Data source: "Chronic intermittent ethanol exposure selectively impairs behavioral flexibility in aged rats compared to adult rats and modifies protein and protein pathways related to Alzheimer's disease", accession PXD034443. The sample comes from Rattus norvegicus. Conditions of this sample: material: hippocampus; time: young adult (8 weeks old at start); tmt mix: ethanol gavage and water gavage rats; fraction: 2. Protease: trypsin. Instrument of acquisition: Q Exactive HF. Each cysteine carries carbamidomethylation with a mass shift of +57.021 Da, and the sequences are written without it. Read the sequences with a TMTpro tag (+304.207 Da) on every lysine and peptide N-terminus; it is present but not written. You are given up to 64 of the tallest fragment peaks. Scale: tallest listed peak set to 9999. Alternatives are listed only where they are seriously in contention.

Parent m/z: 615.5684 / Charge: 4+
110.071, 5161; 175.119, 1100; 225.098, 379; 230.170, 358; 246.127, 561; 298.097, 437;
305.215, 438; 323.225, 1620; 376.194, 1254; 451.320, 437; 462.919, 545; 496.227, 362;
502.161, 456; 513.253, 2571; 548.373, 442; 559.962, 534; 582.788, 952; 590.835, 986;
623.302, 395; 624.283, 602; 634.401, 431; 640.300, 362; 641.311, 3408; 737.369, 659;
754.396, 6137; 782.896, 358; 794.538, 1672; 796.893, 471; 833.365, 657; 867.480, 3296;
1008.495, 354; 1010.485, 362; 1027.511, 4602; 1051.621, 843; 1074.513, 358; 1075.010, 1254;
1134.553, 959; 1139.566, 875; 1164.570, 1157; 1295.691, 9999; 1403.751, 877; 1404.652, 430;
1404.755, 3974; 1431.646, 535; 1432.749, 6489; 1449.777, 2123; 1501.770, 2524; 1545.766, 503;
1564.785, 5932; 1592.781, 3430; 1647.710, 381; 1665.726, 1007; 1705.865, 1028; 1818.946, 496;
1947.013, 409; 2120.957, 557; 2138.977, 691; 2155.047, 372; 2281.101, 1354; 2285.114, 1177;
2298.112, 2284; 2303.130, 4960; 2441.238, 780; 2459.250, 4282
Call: GKPCEDHCILQHSNR (prob. 99%)
Chemical formula: C90[13C]14H169N29[15N]4O31S2
Intensity explained: 74%
Backbone bonds with an ion: 11 of 14
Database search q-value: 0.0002
Protein match: Protein Abitram (Abitram, D4AE08)
Species: Rattus norvegicus
Order not fixed by the main ion series: G1-K2, P3-C4, S13-N14
Peaks accounted for:
175.119 y1 +R
376.194 y3 +SN
513.253 y4 +H
641.311 y5 +Q
754.396 y6 +L
867.480 y7 +I
1027.511 y8 +C
1164.570 y9 +H
582.788 y9++
640.300 y10++ +D
1665.726 y13 +PCE
833.365 y13++
794.538 b2 +GK
1051.621 b4 +PC
590.835 b5++ +E
1295.691 b6 +D
1432.749 b7 +H
1592.781 b8 +C
796.893 b8++
1705.865 b9 +I
1818.946 b10 +L
1947.013 b11 +Q
496.227 y4-NH3
623.302 y5-H2O
624.283 y5-NH3
737.369 y6-NH3
1010.485 y8-NH3
1647.710 y13-H2O
1134.553 b14-NH3++
1404.755 a7
1564.785 a8
2459.250 p
225.098 int. HS
298.097 int. HC
502.161 int. PCED
110.071 imm H
305.215 cleaved tag